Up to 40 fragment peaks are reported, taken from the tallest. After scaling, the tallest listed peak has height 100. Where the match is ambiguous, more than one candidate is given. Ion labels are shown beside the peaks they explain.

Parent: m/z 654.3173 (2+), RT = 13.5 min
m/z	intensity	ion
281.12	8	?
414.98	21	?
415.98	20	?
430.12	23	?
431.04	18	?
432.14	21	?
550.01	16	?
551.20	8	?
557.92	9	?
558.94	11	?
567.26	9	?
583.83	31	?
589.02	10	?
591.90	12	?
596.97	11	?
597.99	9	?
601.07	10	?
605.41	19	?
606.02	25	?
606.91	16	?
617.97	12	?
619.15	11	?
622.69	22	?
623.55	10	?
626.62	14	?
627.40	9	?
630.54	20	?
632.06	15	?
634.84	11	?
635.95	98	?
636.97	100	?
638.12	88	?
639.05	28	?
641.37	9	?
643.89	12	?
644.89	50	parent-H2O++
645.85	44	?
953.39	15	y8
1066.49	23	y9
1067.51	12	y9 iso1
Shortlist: {"IQINNAENTM[+31.9898]K": 0.25}
Observed mass: 1306.620 Da

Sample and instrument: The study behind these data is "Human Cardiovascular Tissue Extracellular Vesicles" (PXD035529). Conditions of this sample: organism: Homo sapiens; material: carotid artery tissue extracellular vesicles. Digest: trypsin. The fragmentation method was CID, and the measurements were made on Orbitrap Fusion Lumos. Expect fragment mass errors of up to 0.5 m/z.